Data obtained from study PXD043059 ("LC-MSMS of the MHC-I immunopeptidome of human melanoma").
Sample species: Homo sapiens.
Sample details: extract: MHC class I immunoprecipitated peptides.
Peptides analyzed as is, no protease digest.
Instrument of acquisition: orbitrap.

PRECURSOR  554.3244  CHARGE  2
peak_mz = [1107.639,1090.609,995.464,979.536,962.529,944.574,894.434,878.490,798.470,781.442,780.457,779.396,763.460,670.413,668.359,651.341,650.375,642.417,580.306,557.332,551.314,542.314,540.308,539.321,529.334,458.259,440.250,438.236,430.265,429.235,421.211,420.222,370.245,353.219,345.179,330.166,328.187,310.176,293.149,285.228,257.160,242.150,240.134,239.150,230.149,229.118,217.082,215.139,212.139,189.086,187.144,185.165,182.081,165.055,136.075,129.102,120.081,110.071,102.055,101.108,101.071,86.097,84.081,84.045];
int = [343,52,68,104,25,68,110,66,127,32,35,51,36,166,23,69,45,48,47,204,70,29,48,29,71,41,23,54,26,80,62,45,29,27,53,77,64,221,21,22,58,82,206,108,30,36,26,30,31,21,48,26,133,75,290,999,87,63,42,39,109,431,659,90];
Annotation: 182.081 is y1 +Y, 310.176 is y2 +K, 438.236 is y3 +Q, 551.314 is y4 +L, 650.375 is y5 +V, 763.460 is y6 +L, 878.490 is y7 +D, 230.149 is b2 +TK, 345.179 is b3 +D, 458.259 is b4 +L, 557.332 is b5 +V, 670.413 is b6 +L, 798.470 is b7 +Q, 293.149 is y2-NH3, 420.222 is y3-H2O, 421.211 is y3-NH3, 212.139 is b2-H2O, 440.250 is b4-H2O, 539.321 is b5-H2O, 540.308 is b5-NH3, 780.457 is b7-H2O, 781.442 is b7-NH3, 430.265 is a4, 529.334 is a5, 642.417 is a6, 1107.639 is precursor, 328.187 is internal DLV, 370.245 is internal LQK, 84.045 is Imm-Q-NH3, 84.081 is Imm-K-NH3, 86.097 is Imm-L/I, 101.071 is Imm-Q, 101.108 is Imm-K, 136.075 is Imm-Y
Top hit: TKDLVLQKY 0.45; or TKDLVQLKY 0.25
Observed mass: 1106.634 Da